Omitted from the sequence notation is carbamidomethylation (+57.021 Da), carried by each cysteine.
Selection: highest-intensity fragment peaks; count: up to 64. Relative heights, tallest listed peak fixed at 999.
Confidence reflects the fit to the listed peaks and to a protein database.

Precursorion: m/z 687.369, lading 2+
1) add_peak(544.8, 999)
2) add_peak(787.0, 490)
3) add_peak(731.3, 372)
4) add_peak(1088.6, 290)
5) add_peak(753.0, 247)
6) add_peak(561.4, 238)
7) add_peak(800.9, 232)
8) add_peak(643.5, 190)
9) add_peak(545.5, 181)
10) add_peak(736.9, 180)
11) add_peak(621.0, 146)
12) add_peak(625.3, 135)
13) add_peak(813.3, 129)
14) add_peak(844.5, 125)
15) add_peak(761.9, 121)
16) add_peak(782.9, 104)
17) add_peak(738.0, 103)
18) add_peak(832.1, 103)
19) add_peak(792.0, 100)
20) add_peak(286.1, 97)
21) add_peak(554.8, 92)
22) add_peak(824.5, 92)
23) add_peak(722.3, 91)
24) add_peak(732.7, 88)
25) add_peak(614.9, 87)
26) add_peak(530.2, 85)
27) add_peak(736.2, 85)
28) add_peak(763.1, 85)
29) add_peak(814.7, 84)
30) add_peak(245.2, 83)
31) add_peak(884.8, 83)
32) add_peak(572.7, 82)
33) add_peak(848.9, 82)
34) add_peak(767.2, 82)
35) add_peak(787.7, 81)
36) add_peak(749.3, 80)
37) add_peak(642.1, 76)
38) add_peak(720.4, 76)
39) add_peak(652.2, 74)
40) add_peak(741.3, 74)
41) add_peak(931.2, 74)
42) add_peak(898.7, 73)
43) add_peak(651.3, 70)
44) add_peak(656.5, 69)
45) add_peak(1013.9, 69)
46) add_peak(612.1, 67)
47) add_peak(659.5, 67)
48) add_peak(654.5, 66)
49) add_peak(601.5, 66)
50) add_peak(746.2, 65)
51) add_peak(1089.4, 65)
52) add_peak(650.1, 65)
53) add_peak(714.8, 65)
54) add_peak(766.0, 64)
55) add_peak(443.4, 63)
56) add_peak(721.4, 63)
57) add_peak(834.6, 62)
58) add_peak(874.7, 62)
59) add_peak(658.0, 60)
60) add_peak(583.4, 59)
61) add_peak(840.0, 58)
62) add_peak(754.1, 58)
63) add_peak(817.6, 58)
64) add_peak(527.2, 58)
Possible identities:
- DGLPFIGIKLEDG (confidence 99%)
Mods: none
Chemical formula: C63H100N14O20
Theoretical neutral mass: 1372.7238 Da
Explained intensity: 36%
Backbone bonds with an ion: 5 of 12
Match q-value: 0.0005
Protein match: Probable DNA-directed RNA polymerase I subunit RPA2 (rpa2, Q9P7X8)
Species: Schizosaccharomyces pombe
Measured neutral mass: 1372.723 Da
Stretches of unproven order: D1-G2, P4-F5, G7-I8, K9-G13
Matched peaks: b3 = 286.1, b5 = 530.2, y10^2 = 544.8, y5 = 561.4, y11^2 = 601.5, b6-H2O = 625.3, b6 = 643.5, y7 = 731.3, b8 = 813.3, y8 = 844.5, y10 = 1088.6, y10 isotope = 1089.4

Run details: The sample originates from Schizosaccharomyces pombe OY26. The enzyme used for digestion was Asp-N. MS/MS on LTQ Orbitrap Elite, fragmentation by CID. The fragment scans are low resolution (about ±0.5 m/z).